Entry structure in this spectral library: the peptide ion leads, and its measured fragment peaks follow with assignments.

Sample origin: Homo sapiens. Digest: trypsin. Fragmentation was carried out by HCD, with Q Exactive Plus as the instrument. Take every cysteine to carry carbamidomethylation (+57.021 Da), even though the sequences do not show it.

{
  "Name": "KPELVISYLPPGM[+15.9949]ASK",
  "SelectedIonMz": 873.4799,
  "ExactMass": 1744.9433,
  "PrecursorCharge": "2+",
  "x": [101.071, 110.071, 120.081, 129.102, 130.086, 136.076, 147.113, 155.081, 175.119, 185.165, 199.181, 209.129, 226.155, 227.102, 234.145, 337.186, 340.186, 355.197, 411.261, 439.255, 468.282, 542.294, 567.351, 606.289, 639.346, 680.431, 703.343, 755.440, 810.452, 816.422, 819.437, 832.971, 841.467, 930.527, 1002.518, 1043.623, 1044.609, 1066.517, 1115.599, 1179.594],
  "y": [14, 14, 26, 33, 9, 25, 15, 13, 22, 10, 9, 9, 24, 15, 13, 17, 28, 13, 10, 23, 13, 9, 24, 11, 83, 16, 100, 14, 9, 15, 13, 12, 11, 12, 18, 28, 15, 16, 12, 11],
  "ann": ["", "", "", "y1-18", "y1-17", "immonium Y", "y1", "int PG", "", "", "", "b2-17", "b2", "int PE", "y2", "b3-18", "int PEL", "b3", "", "int PELV", "b4", "y6-64", "b5", "y6", "y7-64", "b6", "y7", "", "", "y8", "", "", "", "b8", "y10-64", "b9", "", "y10", "", "y11"]
}
Chance of being right: 0.98